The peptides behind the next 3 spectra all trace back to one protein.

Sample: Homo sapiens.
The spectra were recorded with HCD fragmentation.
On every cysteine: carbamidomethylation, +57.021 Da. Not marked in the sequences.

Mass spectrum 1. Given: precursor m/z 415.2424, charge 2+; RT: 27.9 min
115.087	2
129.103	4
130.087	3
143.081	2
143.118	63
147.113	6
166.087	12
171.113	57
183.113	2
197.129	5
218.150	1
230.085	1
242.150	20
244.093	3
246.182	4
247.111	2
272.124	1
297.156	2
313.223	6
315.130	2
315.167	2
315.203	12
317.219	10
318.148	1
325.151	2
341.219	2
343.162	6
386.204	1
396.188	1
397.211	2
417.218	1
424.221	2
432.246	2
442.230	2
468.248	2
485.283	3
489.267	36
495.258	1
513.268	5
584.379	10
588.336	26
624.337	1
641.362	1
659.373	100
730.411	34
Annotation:
m/z 115.09: int. AA-28
m/z 129.10: y1-18
m/z 130.09: y1-17
m/z 143.08: int. AA
m/z 143.12: a2
m/z 147.11: y1
m/z 171.11: b2
m/z 242.15: b3
m/z 244.09: int. GDA
m/z 246.18: y2
m/z 272.12: int. VGD
m/z 313.22: a4
m/z 317.22: y3
m/z 341.22: b4
m/z 343.16: int. AVGD
m/z 432.25: y4
m/z 489.27: y5
m/z 495.26: b6-18
m/z 513.27: b6
m/z 588.34: y6
m/z 641.36: y7-18
m/z 659.37: y7
m/z 730.41: y8
Likeliest peptide: VAAVGDAVK
Conf.: near certain, 99%

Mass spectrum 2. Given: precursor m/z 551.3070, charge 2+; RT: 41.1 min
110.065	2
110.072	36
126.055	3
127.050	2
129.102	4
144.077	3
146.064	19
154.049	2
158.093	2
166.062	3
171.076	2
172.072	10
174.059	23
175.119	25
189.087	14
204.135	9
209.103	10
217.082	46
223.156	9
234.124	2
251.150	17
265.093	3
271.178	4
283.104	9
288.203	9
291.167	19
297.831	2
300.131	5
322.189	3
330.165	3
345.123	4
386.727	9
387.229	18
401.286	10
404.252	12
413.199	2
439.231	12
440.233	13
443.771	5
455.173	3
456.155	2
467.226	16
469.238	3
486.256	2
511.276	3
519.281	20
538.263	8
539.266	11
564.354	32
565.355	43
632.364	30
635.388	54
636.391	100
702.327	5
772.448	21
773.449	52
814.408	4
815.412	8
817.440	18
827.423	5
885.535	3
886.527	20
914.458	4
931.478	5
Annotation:
m/z 110.07: imm(H)
m/z 158.09: y1-17
m/z 175.12: y1
m/z 189.09: a2
m/z 217.08: b2
m/z 271.18: y2-17
m/z 288.20: y2
m/z 322.19: int. LHA
m/z 330.17: b3
m/z 386.73: y6^2+
m/z 401.29: y3
m/z 439.23: a4
m/z 467.23: b4
m/z 538.26: b5
m/z 564.35: y4
m/z 635.39: y5
m/z 772.45: y6
m/z 814.41: b7
m/z 885.54: y7
Likeliest peptide: SELHAYILR
Conf.: near certain, 99%

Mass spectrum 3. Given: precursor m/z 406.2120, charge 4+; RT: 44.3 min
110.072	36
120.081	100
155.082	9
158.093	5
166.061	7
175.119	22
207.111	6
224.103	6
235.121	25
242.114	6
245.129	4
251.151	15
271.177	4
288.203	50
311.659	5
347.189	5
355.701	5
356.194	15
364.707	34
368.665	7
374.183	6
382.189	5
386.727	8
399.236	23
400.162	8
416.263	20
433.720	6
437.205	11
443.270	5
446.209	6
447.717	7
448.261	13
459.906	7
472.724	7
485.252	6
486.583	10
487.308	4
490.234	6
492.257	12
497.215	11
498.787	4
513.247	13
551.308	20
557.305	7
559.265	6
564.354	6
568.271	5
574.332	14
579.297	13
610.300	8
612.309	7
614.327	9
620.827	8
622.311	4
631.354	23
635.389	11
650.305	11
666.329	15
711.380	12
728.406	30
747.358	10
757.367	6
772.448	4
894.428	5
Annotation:
m/z 110.07: imm(H)
m/z 120.08: imm(F)
m/z 155.08: int. PG
m/z 158.09: y1-17
m/z 175.12: y1
m/z 224.10: int. PGS-18
m/z 235.12: int. PH
m/z 242.11: int. PGS
m/z 245.13: b2
m/z 251.15: int. LH
m/z 271.18: y2-17
m/z 288.20: y2
m/z 355.70: y7-18^2+
m/z 356.19: y7-17^2+
m/z 364.71: y7^2+
m/z 382.19: b3
m/z 399.24: y3-17
m/z 400.16: int. HFD
m/z 416.26: y3
m/z 447.72: b7^2+
m/z 459.91: y12^3+
m/z 492.26: y13^3+
m/z 497.22: int. PHFD
m/z 513.25: int. HFDL
m/z 557.31: y5-17
m/z 559.27: b10-18^2+
m/z 568.27: b10^2+
m/z 574.33: y5
m/z 610.30: int. PHFDL
m/z 612.31: y11-17^2+
m/z 614.33: y6-17
m/z 620.83: y11^2+
m/z 631.35: y6
m/z 711.38: y7-17
m/z 728.41: y7
m/z 747.36: int. PHFDLH
m/z 757.37: b6
m/z 894.43: b7
Likeliest peptide: FPHFDLHPGSAQLR
Conf.: near certain, 99%

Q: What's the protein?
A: Hemoglobin subunit zeta (HBZ, P02008).

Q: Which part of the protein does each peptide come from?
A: FPHFDLHPGSAQLR (44-57), VAAVGDAVK (64-72), SELHAYILR (85-93).

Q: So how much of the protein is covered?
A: Covered residues: 32/142 (23%).